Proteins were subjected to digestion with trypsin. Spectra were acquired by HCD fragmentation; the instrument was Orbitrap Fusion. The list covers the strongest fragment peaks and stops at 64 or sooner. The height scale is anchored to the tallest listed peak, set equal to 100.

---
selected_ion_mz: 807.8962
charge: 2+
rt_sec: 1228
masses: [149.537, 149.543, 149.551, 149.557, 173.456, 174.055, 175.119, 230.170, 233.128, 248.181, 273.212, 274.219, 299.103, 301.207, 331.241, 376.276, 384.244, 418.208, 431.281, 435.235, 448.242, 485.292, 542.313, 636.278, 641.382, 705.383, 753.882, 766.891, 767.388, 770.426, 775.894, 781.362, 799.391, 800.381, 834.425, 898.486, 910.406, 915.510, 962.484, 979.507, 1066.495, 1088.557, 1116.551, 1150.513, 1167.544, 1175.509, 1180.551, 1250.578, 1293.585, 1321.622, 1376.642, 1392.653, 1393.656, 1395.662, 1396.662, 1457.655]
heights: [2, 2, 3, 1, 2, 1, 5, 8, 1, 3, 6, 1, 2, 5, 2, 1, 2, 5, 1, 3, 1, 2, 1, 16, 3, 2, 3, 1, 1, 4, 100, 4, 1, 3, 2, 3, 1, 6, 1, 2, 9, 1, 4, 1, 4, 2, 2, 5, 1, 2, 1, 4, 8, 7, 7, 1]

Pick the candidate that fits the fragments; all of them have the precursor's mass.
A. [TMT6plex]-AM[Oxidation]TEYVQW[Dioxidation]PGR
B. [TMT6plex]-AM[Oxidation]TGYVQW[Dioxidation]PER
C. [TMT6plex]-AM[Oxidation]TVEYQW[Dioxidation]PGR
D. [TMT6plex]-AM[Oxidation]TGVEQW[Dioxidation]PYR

The answer is D.

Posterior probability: 90%
Peak annotations:
775.894: precursor-CH4SO(2+)
636.278: y4-NH3
1066.495: y8
230.170: intact tag
273.212: a1
301.207: b1
1250.578: y10-CH4SO
175.119: y1
418.208: y3-NH3
770.426: b6-CH4SO
1167.544: y9
1116.551: b8-CH4SO
781.362: y5
435.235: y3
641.382: b5-CH4SO
898.486: b7-CH4SO
1180.551: b8
384.244: b2-CH4SO
834.425: b6
705.383: b5
485.292: b3-CH4SO
910.406: y6
542.313: b4-CH4SO
1150.513: y9-NH3
962.484: b7
448.242: b2